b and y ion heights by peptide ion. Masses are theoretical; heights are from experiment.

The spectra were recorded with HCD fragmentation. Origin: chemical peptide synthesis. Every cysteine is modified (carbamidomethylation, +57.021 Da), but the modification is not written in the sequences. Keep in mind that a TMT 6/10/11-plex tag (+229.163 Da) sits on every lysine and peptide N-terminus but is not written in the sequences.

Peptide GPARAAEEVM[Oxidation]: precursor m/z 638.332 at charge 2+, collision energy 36
506.275 / 100 = b8²⁺
555.809 / 53 = b9²⁺
441.753 / 27 = b7²⁺
166.053 / 26 = y1
265.122 / 10 = y2
287.192 / 10 = b1
1011.542 / 8 = b8
377.232 / 5 = b6²⁺
341.714 / 3 = b5²⁺
455.282 / 3 = b3
882.500 / 2 = b7
989.472 / 2 = y9
1110.610 / 2 = b9
611.383 / 1 = b4

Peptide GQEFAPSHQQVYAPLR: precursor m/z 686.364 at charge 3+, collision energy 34
762.398 / 100 = b5
846.483 / 70 = y7
691.361 / 69 = b4
974.542 / 65 = y8
619.356 / 58 = y5
670.333 / 57 = b10²⁺
544.293 / 46 = b3
946.483 / 45 = b7
718.425 / 42 = y6
606.304 / 38 = b9²⁺
175.119 / 36 = y1
556.304 / 34 = y9²⁺
648.346 / 32 = y11²⁺
456.293 / 24 = y4
542.275 / 24 = b8²⁺
385.256 / 20 = y3
719.867 / 20 = b11²⁺
1295.686 / 17 = y11
1083.542 / 12 = b8
801.399 / 11 = b12²⁺
415.250 / 10 = b2
1111.601 / 8 = y9
1198.633 / 8 = y10
287.192 / 7 = b1

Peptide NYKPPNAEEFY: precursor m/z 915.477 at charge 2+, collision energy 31
751.406 / 100 = b9²⁺
686.885 / 54 = b8²⁺
966.420 / 50 = y8
824.940 / 46 = b10²⁺
864.534 / 46 = b3
586.845 / 19 = b6²⁺
622.364 / 16 = b7²⁺
507.276 / 8 = b2
344.213 / 7 = b1
329.150 / 5 = y2
1323.678 / 5 = y9
1372.763 / 4 = b8
1501.805 / 4 = b9
182.081 / 3 = y1
869.368 / 3 = y7
1172.683 / 3 = b6
1486.742 / 3 = y10
961.587 / 2 = b4
1243.720 / 2 = b7